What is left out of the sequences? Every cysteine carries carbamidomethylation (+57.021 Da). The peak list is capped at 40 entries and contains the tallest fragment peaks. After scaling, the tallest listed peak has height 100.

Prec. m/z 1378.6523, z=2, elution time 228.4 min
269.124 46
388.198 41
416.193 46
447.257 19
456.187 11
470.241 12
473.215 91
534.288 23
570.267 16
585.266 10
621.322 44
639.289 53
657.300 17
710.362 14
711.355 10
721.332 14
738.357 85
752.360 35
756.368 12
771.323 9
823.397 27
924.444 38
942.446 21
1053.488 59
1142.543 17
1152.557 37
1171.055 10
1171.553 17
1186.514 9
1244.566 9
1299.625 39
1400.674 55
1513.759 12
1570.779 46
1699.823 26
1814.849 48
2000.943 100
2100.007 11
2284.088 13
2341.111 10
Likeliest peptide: [Delta:H(2)C(2)]-AGNFGPSVWDEGLTFVETAMSSGGSVK
Probability correct: 0.90
Not ruled out: n/a
Mods: an acetaldehyde adduct on the N-terminus | Intensity explained: 95% | Backbone bonds with an ion: 20 of 26 | Order not shown by the fragments: A1-N3, G23-K27
Peaks accounted for: 2000.943 -> y19, 473.215 -> b5, 738.357 -> b8-H2O, 1053.488 -> y11, 1400.674 -> y14, 639.289 -> b7-H2O, 1814.849 -> y18, 269.124 -> b3, 416.193 -> b4, 1570.779 -> y16, 621.322 -> y7, 388.198 -> a4, 1299.625 -> y13, 924.444 -> y10, 1152.557 -> y12, 752.360 -> y8, 823.397 -> y9, 1699.823 -> y17, 534.288 -> y6, 942.446 -> b9, 447.257 -> y5, 657.300 -> b7, 1142.543 -> y22++, 1171.553 -> y23++ isotope, 570.267 -> b6, 2284.088 -> y22, 756.368 -> b8, 470.241 -> PSVW internal, 1513.759 -> y15, 456.187 -> b5-NH3, 2100.007 -> y20, 1171.055 -> y23++, 2341.111 -> y23, 585.266 -> PSVWD internal, 1186.514 -> b11

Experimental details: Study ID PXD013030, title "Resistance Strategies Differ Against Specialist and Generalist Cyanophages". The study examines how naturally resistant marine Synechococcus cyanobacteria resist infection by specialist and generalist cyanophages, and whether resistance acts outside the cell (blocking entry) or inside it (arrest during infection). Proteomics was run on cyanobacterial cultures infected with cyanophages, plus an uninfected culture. Sample details: organism: Synechococcus; treatment: cyanophage infection. Protease for the digest: trypsin. The measurements used Q Exactive as the mass spectrometer and HCD for fragmentation.